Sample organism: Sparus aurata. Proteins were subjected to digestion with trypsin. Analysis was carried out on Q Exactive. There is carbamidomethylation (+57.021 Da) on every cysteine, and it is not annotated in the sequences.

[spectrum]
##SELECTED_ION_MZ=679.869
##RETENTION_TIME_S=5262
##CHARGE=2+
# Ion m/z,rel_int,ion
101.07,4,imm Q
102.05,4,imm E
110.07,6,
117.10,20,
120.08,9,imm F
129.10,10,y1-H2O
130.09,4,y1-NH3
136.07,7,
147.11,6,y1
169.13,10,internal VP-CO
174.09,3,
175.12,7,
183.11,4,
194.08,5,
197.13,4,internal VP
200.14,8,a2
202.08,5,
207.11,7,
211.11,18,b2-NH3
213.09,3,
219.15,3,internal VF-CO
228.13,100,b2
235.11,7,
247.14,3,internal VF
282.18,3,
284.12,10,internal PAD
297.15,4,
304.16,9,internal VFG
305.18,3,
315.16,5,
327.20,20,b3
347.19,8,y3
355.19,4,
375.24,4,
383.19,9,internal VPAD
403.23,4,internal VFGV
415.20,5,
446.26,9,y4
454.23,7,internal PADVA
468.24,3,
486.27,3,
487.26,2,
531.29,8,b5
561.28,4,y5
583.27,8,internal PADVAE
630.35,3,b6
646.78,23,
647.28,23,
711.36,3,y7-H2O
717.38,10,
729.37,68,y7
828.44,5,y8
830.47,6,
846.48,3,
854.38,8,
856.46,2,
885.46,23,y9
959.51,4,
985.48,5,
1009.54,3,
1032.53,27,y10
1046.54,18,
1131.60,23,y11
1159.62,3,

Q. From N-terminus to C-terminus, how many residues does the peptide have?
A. Residues: 13.

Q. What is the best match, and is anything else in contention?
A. VQVFGVPADVAEK
Confidence in the match: 99%

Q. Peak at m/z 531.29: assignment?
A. For m/z 531.29, the assignment is b5: the first 5 residues (VQVFG), charge 1+.

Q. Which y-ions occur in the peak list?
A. y1, y3, y4, y5, y7, y8, y9, y10 and y11.